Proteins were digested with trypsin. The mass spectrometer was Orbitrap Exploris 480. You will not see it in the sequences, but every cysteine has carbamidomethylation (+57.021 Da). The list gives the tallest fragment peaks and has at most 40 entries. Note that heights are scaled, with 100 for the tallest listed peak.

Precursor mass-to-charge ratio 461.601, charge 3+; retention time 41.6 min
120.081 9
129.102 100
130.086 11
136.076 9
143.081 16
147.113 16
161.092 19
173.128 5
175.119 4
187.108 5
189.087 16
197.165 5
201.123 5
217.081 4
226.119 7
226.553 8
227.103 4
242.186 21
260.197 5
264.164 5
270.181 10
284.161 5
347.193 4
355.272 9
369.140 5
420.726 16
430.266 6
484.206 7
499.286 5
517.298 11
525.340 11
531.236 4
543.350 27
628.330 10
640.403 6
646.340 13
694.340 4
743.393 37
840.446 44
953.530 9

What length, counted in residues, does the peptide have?
12 residues.

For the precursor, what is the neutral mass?
The expression (m/z − 1.00728) × 3 evaluates to 1381.781 Da.

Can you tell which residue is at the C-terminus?
K (lysine).

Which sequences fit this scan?
STLKLPPEEQLK
Confidence: 99%

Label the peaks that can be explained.
y1 +K: 147.113
y2 +L: 260.197
y4 +EQ: 517.298
y5 +E: 646.340
y6 +P: 743.393
y7 +P: 840.446
y7(2+): 420.726
y8 +L: 953.530
b2 +ST: 189.087
b4 +LK: 430.266
b5 +L: 543.350
b6 +P: 640.403
y1-H2O: 129.102
y1-NH3: 130.086
y2-H2O: 242.186
y4-H2O: 499.286
y5-H2O: 628.330
b3-H2O: 284.161
b5-H2O: 525.340
a2: 161.092
PE internal: 227.103
LKL internal: 355.272
PEEQ internal: 484.206
PPEEQL internal: 694.340

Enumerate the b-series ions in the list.
b2, b4, b5 and b6.